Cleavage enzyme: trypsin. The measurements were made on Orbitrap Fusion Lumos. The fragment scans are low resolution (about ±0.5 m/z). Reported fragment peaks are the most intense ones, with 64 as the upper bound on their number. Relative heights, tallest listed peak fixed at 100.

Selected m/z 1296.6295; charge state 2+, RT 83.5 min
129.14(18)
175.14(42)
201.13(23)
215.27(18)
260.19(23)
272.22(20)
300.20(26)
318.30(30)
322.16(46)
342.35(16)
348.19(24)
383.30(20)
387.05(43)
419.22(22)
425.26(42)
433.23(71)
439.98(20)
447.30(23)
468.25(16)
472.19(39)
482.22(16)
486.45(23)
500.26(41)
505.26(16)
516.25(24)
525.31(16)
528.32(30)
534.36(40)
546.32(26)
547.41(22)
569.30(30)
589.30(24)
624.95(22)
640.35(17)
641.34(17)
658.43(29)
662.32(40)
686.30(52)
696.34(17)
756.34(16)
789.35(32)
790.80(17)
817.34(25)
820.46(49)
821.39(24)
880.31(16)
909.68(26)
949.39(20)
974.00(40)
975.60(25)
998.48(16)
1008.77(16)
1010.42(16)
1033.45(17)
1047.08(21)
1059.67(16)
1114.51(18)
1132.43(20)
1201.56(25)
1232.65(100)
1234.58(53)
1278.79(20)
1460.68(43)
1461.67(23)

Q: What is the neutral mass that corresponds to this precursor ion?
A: It comes to 2591.244 Da, via (m/z − 1.00728) × 2.

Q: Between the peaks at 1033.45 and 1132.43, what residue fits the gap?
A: Spacing 98.98 -> valine (V), residue mass 99.07.

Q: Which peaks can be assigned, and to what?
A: y1-H2O (129.14); b2 (201.13); y2 (260.19); b4 (387.05); y4-H2O (468.25); a5 (472.19); b5-H2O (482.22); y4 (486.45); b5 (500.26); a6 (658.43); b6 (686.30); a7 (789.35); b7 (817.34); y8 (909.68); y9 (1008.77); b9 (1033.45); y18++ (1047.08); b10-H2O (1114.51); b10 (1132.43); a11 (1201.56); y11 (1234.58); y13 (1460.68); y13 iso1 (1461.67)

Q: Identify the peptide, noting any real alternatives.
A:
1. AEEGIWMTDVPEPEVGHNDLLIK (confident, 99%)